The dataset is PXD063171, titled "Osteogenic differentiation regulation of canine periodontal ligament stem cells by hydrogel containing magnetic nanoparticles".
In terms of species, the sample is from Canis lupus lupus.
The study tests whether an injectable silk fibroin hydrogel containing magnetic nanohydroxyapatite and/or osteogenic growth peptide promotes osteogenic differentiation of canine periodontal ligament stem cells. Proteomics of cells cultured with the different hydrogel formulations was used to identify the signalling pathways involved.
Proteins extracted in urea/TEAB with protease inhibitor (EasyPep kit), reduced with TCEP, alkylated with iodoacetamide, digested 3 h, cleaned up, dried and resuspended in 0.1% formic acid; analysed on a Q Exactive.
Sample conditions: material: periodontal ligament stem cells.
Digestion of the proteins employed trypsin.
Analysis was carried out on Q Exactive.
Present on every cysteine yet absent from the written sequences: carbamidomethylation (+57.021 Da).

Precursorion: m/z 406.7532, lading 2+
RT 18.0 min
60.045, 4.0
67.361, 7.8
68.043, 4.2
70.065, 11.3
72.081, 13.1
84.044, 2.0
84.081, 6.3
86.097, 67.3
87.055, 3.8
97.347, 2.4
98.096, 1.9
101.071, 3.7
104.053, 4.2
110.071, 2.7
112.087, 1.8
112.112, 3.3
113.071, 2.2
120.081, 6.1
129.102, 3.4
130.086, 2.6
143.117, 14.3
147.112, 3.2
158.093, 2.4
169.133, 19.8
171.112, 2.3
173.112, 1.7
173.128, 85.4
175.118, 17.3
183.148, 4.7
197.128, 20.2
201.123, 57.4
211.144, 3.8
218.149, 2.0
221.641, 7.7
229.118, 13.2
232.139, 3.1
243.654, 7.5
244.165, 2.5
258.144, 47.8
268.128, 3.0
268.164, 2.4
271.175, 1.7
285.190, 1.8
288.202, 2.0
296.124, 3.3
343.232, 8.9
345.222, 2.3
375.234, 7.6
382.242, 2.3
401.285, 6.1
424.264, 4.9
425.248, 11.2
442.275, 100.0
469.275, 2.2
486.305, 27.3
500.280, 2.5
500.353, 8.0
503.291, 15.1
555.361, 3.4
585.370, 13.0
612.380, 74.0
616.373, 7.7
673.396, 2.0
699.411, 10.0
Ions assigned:
- y1, 175.118
- y2, 232.139
- y3, 345.222
- y4, 442.275
- y4(2+), 221.641
- y5, 555.361
- y6, 612.380
- b2, 201.123
- b3, 258.144
- y1-NH3, 158.093
- y4-H2O, 424.264
- y4-NH3, 425.248
- a1, 60.045
- a2, 173.128
- internal LG-CO, 143.117
- internal LG, 171.112
- internal IP-CO, 183.148
- internal IP, 211.144
- internal GIP, 268.164
- Imm-P, 70.065
- Imm-L/I, 86.097
- Imm-R-NH3, 112.087
Match: SLGIPLGR (confidence 0.99)
Calculated monoisotopic mass: 811.4916 Da; Precursor mass error: +0.3 ppm; Cleavages seen: 6 of 7; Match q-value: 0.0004; Taxon: Canis lupus; Measured neutral mass: 811.492 Da; Residues the ladder does not order: S1-L2